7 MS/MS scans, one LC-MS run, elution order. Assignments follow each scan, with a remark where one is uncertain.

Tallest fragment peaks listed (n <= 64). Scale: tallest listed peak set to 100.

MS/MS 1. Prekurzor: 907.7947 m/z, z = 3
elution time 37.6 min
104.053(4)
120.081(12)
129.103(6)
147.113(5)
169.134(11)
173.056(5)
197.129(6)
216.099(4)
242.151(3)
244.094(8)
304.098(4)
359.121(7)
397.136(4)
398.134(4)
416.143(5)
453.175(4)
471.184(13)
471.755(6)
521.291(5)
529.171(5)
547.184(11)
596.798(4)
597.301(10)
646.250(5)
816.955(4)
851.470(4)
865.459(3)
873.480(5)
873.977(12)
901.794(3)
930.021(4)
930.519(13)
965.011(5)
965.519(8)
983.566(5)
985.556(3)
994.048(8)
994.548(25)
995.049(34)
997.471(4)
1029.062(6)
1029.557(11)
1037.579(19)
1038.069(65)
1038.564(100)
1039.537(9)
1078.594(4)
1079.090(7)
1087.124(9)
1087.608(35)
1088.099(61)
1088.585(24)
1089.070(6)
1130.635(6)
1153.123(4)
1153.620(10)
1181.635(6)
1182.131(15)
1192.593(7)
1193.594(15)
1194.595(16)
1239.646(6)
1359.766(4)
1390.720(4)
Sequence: GDADGMVSGAINTTAHTIRPAFEFIK isolated at M+2
Assignment confidence: moderate, 75%
Other contenders: GDADGMVSGAIN(deam)TTAHTIRPAFEFIK isolated at M+1 - very low, 15%
The 1 Da shift has two readings: isotope or deamidation.
Identified fragments for the first candidate: 104.053 is Imm-M; 120.081 is Imm-F; 129.103 is y1-H2O; 147.113 is y1; 173.056 is b2; 216.099 is a3; 244.094 is b3; 359.121 is b4; 398.134 is b5-H2O; 416.143 is b5; 529.171 is b6-H2O; 547.184 is b6; 646.250 is b7; 851.470 is y7; 873.480 is y15++; 873.977 is y15++ isotope; 930.021 is y16++; 930.519 is y16++ isotope; 994.048 is y18++; 994.548 is y18++ isotope; 995.049 is y18++ 2nd isotope

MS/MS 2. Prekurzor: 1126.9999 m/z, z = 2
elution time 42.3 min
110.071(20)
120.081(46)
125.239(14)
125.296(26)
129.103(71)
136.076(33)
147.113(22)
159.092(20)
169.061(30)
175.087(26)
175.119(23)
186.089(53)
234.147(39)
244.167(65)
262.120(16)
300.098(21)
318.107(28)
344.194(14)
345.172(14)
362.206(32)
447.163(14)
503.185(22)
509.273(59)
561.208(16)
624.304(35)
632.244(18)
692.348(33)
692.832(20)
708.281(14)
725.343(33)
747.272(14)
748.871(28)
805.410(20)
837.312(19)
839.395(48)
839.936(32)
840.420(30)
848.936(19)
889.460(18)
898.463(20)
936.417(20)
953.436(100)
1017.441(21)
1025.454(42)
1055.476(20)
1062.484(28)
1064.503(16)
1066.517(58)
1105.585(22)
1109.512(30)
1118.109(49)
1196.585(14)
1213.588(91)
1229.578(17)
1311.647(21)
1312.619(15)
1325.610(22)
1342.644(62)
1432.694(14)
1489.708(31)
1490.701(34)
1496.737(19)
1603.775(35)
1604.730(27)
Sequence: GQW(ox)DFNFEFLNNTDFQSK
Assignment confidence: moderate, 75%
Identified fragments: 120.081 is Imm-F; 129.103 is y1-H2O; 147.113 is y1; 159.092 is Imm-W; 169.061 is b2-NH3; 186.089 is b2; 234.147 is y2; 262.120 is internal FN; 344.194 is y3-H2O; 345.172 is y3-NH3; 362.206 is y3; 503.185 is b4; 509.273 is y4; 624.304 is y5; 632.244 is b5-H2O; 725.343 is y6; 747.272 is b6-NH3; 839.395 is y7; 936.417 is y8-NH3; 953.436 is y8; 1025.454 is y16-H2O++; 1066.517 is y9; 1196.585 is y10-NH3; 1213.588 is y10; 1325.610 is y11-NH3; 1342.644 is y11; 1489.708 is y12; 1490.701 is y12 isotope; 1603.775 is y13

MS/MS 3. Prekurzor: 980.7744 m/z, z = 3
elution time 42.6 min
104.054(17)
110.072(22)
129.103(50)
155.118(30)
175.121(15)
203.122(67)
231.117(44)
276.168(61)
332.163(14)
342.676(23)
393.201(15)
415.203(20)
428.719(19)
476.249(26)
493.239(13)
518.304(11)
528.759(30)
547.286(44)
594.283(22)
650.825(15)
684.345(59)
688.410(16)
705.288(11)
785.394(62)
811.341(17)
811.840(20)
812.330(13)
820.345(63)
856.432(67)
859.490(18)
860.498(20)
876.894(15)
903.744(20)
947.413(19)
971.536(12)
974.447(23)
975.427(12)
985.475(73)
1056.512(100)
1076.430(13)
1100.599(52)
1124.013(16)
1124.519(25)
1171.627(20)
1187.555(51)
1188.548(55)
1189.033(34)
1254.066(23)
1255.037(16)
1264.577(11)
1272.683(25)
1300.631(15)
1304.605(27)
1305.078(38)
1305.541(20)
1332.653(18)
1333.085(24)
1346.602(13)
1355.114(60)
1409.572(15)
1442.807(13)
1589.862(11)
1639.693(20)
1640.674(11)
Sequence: VMTTMETARENMEDLMAEATHAAETR isolated at M+1
Assignment confidence: very high, 99%
Formula: C117H195N35O45S4 | Theoretical neutral mass: 2938.2929 Da | Share of listed intensity explained: 70% | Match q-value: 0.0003
Identified fragments: 104.054 is Imm-M; 110.072 is Imm-H; 175.121 is y1; 203.122 is a2; 231.117 is b2; 276.168 is y2; 332.163 is b3; 342.676 is y6++; 393.201 is y7++; 415.203 is b4-H2O; 428.719 is y8++; 476.249 is y4; 493.239 is y9++; 528.759 is y10++; 547.286 is y5; 594.283 is y11++; 650.825 is y12++; 684.345 is y6; 785.394 is y7; 811.341 is b14-H2O++; 811.840 is b14-NH3++; 820.345 is b14++; 856.432 is y8; 876.894 is b15++; 903.744 is y24+++; 974.447 is p-H2O+++; 985.475 is y9; 1056.512 is y10; 1124.013 is y20++; 1124.519 is y20++ isotope; 1187.555 is y11; 1188.548 is y21++; 1254.066 is y22++; 1264.577 is b11; 1300.631 is y12; 1346.602 is y24-NH3++; 1355.114 is y24++; 1639.693 is b14

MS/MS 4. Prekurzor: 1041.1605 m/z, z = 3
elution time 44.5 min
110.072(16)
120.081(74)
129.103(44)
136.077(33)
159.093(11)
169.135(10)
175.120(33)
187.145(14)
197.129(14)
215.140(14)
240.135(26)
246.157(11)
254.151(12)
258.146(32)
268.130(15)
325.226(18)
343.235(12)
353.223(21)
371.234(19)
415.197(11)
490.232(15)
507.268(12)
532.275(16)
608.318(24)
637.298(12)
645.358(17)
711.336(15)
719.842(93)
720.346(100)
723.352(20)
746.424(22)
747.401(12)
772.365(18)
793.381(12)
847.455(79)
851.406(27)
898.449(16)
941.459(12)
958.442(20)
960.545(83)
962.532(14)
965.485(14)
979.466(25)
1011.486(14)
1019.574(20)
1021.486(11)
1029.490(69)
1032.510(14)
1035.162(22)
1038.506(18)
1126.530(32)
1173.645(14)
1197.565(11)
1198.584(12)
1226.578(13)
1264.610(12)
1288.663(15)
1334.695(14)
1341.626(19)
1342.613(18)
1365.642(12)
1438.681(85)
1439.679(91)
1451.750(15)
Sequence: MPSVSAQAWAP(ox)TSFGFPGSAFQQDTNFAR isolated at M+2
Assignment confidence: very high, 98%
Formula: C140H199N37O43S | Theoretical neutral mass: 3118.4243 Da | Share of listed intensity explained: 55%
Identified fragments: 120.081 is Imm-F; 159.093 is Imm-W; 175.120 is y1; 240.135 is internal VSA-H2O; 246.157 is y2; 258.146 is internal VSA; 415.197 is b4; 490.232 is y8++; 507.268 is y4; 608.318 is y5; 711.336 is y13-NH3++; 719.842 is y13++; 720.346 is y13++ isotope; 723.352 is y6; 772.365 is b8; 793.381 is y14++; 851.406 is y7; 958.442 is b9; 979.466 is y8; 1011.486 is b10-H2O; 1029.490 is b10; 1126.530 is y9; 1197.565 is y10; 1341.626 is y12; 1438.681 is y13; 1439.679 is y13 isotope

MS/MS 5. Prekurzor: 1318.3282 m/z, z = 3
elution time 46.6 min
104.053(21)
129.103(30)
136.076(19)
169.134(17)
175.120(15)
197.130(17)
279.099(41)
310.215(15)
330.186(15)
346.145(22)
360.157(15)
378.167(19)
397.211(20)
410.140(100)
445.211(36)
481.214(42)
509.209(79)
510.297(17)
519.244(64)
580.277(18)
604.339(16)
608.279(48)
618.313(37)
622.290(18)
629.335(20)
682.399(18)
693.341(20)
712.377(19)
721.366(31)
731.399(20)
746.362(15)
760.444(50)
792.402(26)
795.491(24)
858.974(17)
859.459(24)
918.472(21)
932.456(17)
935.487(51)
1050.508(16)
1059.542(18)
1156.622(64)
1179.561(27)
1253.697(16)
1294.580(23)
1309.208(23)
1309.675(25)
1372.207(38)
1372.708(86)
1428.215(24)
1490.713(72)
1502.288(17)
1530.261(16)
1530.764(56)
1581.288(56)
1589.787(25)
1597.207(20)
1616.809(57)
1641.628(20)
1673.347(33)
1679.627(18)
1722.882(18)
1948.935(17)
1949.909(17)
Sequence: YDMVVLATGMQ(deam)PSLAGQKLPFDVPVDEDGFIVGGEEK
Assignment confidence: low, 60%
Other contenders: YDMVVLATGMQPSLAGQ(deam)KLPFDVPVDEDGFIVGGEEK - very low, 30%
Positional isomers that this scan does not fully resolve.
Identified fragments for the first candidate: 104.053 is Imm-M; 129.103 is y1-H2O; 136.076 is Imm-Y; 169.134 is internal VP-CO; 197.130 is internal VP; 279.099 is b2; 330.186 is internal MVV; 346.145 is internal DMV; 360.157 is internal PFD; 410.140 is b3; 481.214 is a4; 509.209 is b4; 519.244 is y5; 608.279 is b5; 618.313 is y6; 721.366 is b6; 731.399 is y7; 792.402 is b7; 918.472 is y9-NH3; 932.456 is b9-H2O; 935.487 is y9; 1050.508 is y10; 1179.561 is y11; 1294.580 is y12; 1372.207 is y26++; 1372.708 is y26++ isotope; 1428.215 is y27-NH3++; 1490.713 is y14; 1530.764 is y29++; 1581.288 is y30++; 1589.787 is y15; 1616.809 is y31++; 1673.347 is y32++; 1722.882 is y33++; 1948.935 is y18

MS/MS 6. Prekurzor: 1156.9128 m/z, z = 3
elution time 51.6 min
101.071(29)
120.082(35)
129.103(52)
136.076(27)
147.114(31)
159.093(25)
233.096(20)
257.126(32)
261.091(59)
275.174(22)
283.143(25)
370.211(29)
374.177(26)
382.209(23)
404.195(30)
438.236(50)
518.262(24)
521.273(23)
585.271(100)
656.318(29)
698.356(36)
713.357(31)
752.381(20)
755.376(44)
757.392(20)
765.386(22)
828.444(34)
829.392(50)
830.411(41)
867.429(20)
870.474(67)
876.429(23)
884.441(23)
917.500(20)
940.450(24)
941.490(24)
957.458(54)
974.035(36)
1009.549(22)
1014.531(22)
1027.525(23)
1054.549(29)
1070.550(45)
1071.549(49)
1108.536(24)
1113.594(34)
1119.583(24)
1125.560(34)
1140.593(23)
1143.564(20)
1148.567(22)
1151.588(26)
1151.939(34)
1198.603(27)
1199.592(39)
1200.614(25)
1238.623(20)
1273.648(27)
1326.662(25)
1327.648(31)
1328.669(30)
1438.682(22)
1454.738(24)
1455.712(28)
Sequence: MELPANVQNQLMQFQQLQQQLQMIM(ox)YQK isolated at M+1
Assignment confidence: moderate, 80%
Other contenders: MELPANVQNQLMQFQQLQQQ(deam)LQMIM(ox)YQK - very low, 10%; MELPANVQNQLMQFQQLQQ(deam)QLQMIM(ox)YQK - very low, 5%
The 1 Da shift has two readings: isotope or deamidation.
Identified fragments for the first candidate: 101.071 is Imm-Q; 120.082 is Imm-F; 129.103 is y1-H2O; 136.076 is Imm-Y; 147.114 is y1; 233.096 is a2; 261.091 is b2; 275.174 is y2; 283.143 is internal PAN; 370.211 is internal QQL; 374.177 is b3; 382.209 is internal PANV; 404.195 is internal QFQ; 438.236 is y3; 521.273 is y4-CH4SO; 585.271 is y4; 656.318 is b6; 698.356 is y5; 755.376 is b7; 829.392 is y6; 940.450 is y7-NH3; 957.458 is y7; 1070.550 is y8; 1071.549 is y8 isotope; 1108.536 is b10-NH3; 1125.560 is b10; 1198.603 is y9; 1238.623 is b11; 1326.662 is y10; 1454.738 is y11

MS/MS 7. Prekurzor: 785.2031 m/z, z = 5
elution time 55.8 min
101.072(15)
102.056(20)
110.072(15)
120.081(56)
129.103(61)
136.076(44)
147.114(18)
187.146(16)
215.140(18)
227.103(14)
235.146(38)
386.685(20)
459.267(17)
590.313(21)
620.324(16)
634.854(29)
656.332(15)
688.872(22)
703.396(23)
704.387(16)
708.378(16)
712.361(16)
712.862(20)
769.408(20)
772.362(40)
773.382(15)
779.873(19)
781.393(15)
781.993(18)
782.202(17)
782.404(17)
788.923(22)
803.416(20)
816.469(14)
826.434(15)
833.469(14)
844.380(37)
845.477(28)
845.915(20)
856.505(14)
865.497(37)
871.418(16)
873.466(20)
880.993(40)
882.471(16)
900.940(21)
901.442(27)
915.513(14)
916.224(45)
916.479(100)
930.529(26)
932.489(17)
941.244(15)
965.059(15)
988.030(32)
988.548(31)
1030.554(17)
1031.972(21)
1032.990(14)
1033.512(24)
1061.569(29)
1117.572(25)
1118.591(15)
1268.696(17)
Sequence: DKH(ox)EFERVESAVDEIFDVALSLHGTLSGEHGIGLAK
Assignment confidence: very low, 30%
Identified fragments: 102.056 is Imm-E; 110.072 is Imm-H; 120.081 is Imm-F; 129.103 is y1-H2O; 147.114 is y1; 227.103 is b2-NH3; 688.872 is y14++; 779.873 is b13++; 788.923 is y16++; 844.380 is b14++; 845.477 is y17++; 880.993 is y18++; 900.940 is b15++; 901.442 is b15++ isotope; 930.529 is y19++; 988.030 is y20++; 1031.972 is b17++; 1033.512 is b28+++; 1061.569 is y21++

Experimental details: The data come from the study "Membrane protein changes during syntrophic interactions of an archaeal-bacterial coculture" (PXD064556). Organisms in this study: Nitratidesulfovibrio vulgaris str. Hildenborough and Methanococcus maripaludis S2. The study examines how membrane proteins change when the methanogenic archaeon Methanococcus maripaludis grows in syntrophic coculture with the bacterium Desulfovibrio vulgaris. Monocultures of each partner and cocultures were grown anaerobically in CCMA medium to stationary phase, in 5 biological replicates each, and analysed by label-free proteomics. Sample details: material: whole cells; medium: CCMA medium, anaerobic, 37 °C; time: stationary phase. Protein digestion was performed with trypsin. Instrument used: Orbitrap Exploris 480. Fragmentation used: HCD.